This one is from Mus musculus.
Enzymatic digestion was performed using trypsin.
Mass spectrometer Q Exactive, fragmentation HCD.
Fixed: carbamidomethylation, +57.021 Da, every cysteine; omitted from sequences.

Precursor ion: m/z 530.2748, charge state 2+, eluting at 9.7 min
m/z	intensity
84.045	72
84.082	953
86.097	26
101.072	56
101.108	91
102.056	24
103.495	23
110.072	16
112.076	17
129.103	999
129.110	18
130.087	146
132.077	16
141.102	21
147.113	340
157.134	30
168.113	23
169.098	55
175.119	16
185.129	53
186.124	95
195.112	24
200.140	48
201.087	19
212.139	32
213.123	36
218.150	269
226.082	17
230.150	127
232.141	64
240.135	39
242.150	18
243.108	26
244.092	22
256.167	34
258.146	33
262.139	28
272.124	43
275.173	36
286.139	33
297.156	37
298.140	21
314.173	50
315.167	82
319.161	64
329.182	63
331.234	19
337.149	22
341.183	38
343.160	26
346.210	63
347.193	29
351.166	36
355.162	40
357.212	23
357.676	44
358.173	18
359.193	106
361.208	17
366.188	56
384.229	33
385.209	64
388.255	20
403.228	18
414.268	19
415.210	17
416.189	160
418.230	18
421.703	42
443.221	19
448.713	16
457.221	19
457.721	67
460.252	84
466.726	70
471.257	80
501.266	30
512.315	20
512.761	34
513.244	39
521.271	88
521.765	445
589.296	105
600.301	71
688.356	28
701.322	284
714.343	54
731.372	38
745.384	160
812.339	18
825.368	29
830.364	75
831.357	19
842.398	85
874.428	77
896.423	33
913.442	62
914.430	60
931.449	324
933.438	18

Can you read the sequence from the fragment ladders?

With a charge of 2+, the precursor at m/z 530.2748 amounts to 1058.535 Da as a neutral molecule.

From the C-terminus, the y series, with water plus one proton (19.018) as its origin:
y1 147.113: +128.095 = K
y2 218.150: +71.037 = A
y3 346.210: +128.060 = Q
y4 460.252: +114.042 = N
y5 589.296: +129.044 = a gap consistent with E
y? 745.384: +156.088 = a gap, perhaps R, or G + V
y? 874.428: +129.044 = E
y? 931.449: +57.021 = G
Last y -> MH+ (whole peptide): 128.09 = K

b series from the N-terminal end, starting value H+ (1.007):
b2 186.124: +185.117 = a gap, perhaps G + K
b3 315.167: +129.043 = E
b? 471.257: +156.090 = a gap, perhaps R, or G + V
b? 600.301: +129.044 = a gap consistent with E
b? 714.343: +114.042 = N
b? 842.398: +128.055 = Q
b? 913.442: +71.044 = A
How far from the last b ion to MH+ minus water? 128.09 = K

Sequence with mass gaps: KGE[156.090][129.044]NQAK.

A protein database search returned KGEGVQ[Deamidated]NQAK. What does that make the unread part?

156.090 = GV (calculated 156.090)
129.044 = Q[Deamidated] (calculated 129.043)
Calculated mass 1058.536 Da; observed 1058.535 Da.

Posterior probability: 0.99
Marked peaks: immonium E-H2O 84.045, immonium K-NH3 84.082, immonium Q 101.072, a1 101.108, immonium E 102.056, y1-H2O 129.103, y1-NH3 130.087, y1 147.113, b2-H2O 168.113, b2-NH3 169.098, b2 186.124, y2-H2O 200.140, y2 218.150, int. NQ 243.108, int. Q[Deamidated]N 244.092, int. EGV 286.139, b3-H2O 297.156, b3-NH3 298.140, b3 315.167, y3-NH3 329.182, int. VQ[Deamidated]N 343.160, y3 346.210, b4-NH3 355.162, b7++ 357.676, b8++ 421.703, y4-NH3 443.221, b9-NH3++ 448.713, b9++ 457.221, y4 460.252, b5 471.257, prec-H2O++ 521.271, prec-NH3++ 521.765, y5 589.296, b6 600.301, b7 714.343, y7 745.384, b8-NH3 825.368, b8 842.398, y8 874.428, b9 913.442, y9-NH3 914.430, y9 931.449